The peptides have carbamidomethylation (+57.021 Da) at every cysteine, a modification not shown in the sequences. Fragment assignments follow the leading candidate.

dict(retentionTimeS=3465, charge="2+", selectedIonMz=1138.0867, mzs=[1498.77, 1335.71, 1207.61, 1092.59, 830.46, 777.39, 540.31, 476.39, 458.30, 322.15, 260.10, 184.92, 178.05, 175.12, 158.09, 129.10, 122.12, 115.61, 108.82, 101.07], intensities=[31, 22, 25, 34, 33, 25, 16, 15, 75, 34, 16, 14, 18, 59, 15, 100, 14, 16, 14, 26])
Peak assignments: y4 = 458.30; y1 = 175.12; a2 = 322.15; y9 = 1092.59; y7 = 830.46; y12 = 1498.77; y10 = 1207.61; b6 = 777.39; y11 = 1335.71; y1-NH3 = 158.09
Match: WYADKLYKDYVKEDVAIR
Est. probability: 90%
Not ruled out: none
PTMs: none; Molecular formula: C107H159N25O30; Monoisotopic mass: 2274.1685 Da; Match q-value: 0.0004; Protein match: Small ribosomal subunit protein uS3 (rpsC, Q9L0D4)

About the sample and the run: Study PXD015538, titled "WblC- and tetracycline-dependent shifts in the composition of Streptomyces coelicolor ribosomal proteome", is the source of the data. The sample under study is from Streptomyces coelicolor A3(2). Recorded for this sample: strain: A3(2); material: 70S ribosome fraction; genotype: wblC deletion mutant; treatment: tetracycline; dose: 0.25 µg/ml; time: 2 h. The protein sample was treated with trypsin for digestion. The spectra come from Q Exactive, and fragmentation was by HCD.